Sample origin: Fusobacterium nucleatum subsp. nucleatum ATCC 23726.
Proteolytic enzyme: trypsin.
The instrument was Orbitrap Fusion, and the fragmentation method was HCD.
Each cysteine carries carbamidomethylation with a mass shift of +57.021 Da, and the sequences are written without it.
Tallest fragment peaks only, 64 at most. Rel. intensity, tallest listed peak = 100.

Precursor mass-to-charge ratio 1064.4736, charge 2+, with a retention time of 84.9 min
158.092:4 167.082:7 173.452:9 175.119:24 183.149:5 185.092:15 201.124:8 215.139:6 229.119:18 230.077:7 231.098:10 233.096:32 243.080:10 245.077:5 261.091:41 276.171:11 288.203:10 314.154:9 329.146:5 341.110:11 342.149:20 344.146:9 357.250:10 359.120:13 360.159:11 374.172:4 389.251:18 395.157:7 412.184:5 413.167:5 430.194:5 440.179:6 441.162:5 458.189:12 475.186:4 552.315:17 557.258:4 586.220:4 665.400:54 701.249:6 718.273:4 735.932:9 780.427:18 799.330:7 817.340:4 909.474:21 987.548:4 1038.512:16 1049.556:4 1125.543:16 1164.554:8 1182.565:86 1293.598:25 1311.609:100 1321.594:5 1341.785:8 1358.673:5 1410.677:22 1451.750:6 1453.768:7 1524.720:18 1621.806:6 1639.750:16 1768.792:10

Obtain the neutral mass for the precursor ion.
2126.933 Da, where the mass equals 2 times (m/z − 1.00728).

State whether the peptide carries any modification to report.
Modifications to report: none.

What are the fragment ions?
158.092 = y1-NH3 | 175.119 = y1 | 201.124 = VE-CO internal | 215.139 = TL internal | 229.119 = VE internal | 230.077 = DN internal | 233.096 = a2 | 243.080 = b2-H2O | 245.077 = ED internal | 261.091 = b2 | 288.203 = y2 | 329.146 = DNV internal | 341.110 = EDN-H2O internal | 342.149 = b3-H2O | 344.146 = VED internal | 359.120 = EDN internal | 360.159 = b3 | 389.251 = y3 | 458.189 = VEDN internal | 475.186 = MVED internal | 552.315 = y4 | 586.220 = b5-H2O | 665.400 = y5 | 701.249 = b6-NH3 | 718.273 = b6 | 780.427 = y6 | 799.330 = b7-H2O | 817.340 = b7 | 909.474 = y7 | 1038.512 = y8 | 1125.543 = y9 | 1164.554 = y10-H2O | 1182.565 = y10 | 1293.598 = y11-H2O | 1311.609 = y11 | 1410.677 = y12 | 1524.720 = y13 | 1639.750 = y14 | 1768.792 = y15

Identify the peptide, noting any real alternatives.
EMVEDNVEGSEEDLYTLR
Match confidence: confident, 99%

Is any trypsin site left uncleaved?
No.

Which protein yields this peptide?
Na+/H+ antiporter family protein (HMPREF0397_1002, D5RCR7), residues 444 to 461.

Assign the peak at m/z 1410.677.
Identity of m/z 1410.677: y12 - the last 12 residues (VEGSEEDLYTLR), charge 1+.

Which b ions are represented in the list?
b2, b3, b6 and b7.